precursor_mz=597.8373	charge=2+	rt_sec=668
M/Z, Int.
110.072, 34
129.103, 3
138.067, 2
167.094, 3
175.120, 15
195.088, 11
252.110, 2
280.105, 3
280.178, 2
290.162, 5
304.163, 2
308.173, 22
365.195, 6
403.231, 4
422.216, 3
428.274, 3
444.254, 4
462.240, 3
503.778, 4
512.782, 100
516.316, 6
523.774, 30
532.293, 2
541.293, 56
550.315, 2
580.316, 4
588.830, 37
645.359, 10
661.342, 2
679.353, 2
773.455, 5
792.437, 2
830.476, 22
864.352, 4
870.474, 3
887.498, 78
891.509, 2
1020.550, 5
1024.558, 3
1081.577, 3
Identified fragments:
  110.072 imm H
  167.094 int. GH-CO
  175.120 y1
  195.088 int. GH
  252.110 int. GHG
  280.178 a3
  290.162 b3-H2O
  304.163 y2
  308.173 b3
  365.195 b4
  403.231 y3
  422.216 b5
  444.254 y8^2+
  503.778 y9-H2O^2+
  512.782 y9^2+
  516.316 y4
  541.293 y10^2+
  550.315 b6
  588.830 prec-H2O^2+
  645.359 y5
  661.342 b7-H2O
  679.353 b7
  773.455 y6
  792.437 b8
  830.476 y7
  870.474 y8-NH3
  887.498 y8
  891.509 b9
  1020.550 b10
  1024.558 y9
  1081.577 y10
Likeliest peptide: IGHGGKEIVER [confident]
Calculated mass: 1193.6517 Da
Precursor error: +7.0 ppm
Explained intensity: 89%
From protein: sulfate adenylyltransferase (SAMN02745219_03055, A0A1M6L4S9)
Precursor neutral mass: 1193.660 Da
Peptide ends: one end was not made by the enzyme
Residues the ladder does not order: none

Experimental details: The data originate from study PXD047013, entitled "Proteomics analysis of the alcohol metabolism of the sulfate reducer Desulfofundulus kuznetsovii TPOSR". Organism: Desulfofundulus sp. TPOSR. The protein sample was treated with trypsin for digestion. The instrument in this experiment was Orbitrap Exploris 480; ions were fragmented by HCD.